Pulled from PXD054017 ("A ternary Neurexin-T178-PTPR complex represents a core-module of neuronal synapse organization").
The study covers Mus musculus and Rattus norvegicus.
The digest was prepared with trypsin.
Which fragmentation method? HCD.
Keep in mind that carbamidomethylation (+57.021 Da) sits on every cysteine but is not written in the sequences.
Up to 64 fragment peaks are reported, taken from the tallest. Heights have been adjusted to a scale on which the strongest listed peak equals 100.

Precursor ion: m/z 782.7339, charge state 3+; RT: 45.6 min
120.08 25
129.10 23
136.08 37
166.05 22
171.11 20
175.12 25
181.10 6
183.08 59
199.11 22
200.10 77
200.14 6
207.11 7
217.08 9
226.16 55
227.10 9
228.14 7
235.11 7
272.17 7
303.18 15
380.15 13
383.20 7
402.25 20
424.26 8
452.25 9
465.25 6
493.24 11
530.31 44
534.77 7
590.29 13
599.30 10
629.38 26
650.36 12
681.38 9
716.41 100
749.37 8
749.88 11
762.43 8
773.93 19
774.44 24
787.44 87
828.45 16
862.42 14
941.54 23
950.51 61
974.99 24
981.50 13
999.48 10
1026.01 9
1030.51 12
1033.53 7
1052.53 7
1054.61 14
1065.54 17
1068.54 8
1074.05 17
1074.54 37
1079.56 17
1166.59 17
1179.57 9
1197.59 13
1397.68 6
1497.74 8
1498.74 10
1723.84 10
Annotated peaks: y1 175.12; y2 303.18; y3 402.25; y4 530.31; y5 629.38; y6 716.41; y7 787.44; y8 950.51; y9 1079.56; y10 1166.59; y13 1497.74; y13²⁺ 749.37; y15 1723.84; y15²⁺ 862.42; y17²⁺ 974.99; y19²⁺ 1074.05; b2 200.10; b10 1033.53; y19-NH3²⁺ 1065.54; b2-NH3 183.08; internal PT-CO 171.11; internal PT-H2O 181.10; internal PT 199.11; internal VQ-CO 200.14; internal SF-CO 207.11; internal SE 217.08; internal PK 226.16; internal PE 227.10; internal VQ 228.14; internal SF 235.11; internal PTPK 424.26; internal PKPE 452.25; immonium F 120.08; immonium Y 136.08; y13²⁺ iso1 749.88; y19²⁺ iso1 1074.54; y13 iso1 1498.74
Peptide: AQPTPKPEPSFSEYASVQVQR
How sure: almost certain, 99%
Molecular formula: C104H160N28O34 | Mass error: +6.3 ppm | Precursor neutral mass: 2345.180 Da | Order not shown by the fragments: A1-Q2, P3-T4, P5-K6, P7-E8, P9-S10